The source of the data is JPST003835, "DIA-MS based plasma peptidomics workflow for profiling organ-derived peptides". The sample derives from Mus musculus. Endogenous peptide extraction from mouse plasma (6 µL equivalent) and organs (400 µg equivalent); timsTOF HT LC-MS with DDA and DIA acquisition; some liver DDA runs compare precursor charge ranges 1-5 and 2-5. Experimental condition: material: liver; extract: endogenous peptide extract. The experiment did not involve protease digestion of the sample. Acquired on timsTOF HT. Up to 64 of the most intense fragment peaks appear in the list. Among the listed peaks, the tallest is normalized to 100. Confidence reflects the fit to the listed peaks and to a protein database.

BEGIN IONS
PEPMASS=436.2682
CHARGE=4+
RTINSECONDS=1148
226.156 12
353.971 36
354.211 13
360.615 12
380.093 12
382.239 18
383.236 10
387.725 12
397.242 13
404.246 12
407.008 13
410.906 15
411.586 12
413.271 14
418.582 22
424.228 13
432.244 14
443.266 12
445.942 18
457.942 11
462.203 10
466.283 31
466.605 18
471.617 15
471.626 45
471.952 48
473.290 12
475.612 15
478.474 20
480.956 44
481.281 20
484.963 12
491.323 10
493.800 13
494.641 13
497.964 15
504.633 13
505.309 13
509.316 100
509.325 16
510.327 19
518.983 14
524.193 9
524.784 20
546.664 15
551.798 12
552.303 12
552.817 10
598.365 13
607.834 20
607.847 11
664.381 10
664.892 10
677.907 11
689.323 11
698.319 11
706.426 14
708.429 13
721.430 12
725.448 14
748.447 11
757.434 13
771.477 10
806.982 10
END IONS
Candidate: EALVRRKKMELLQK
Estimated confidence: tentative, 40%
Close rivals: none
Marked peaks: 491.323 b8^2+; 509.316 y8^2+; 677.907 b11^2+; 725.448 b6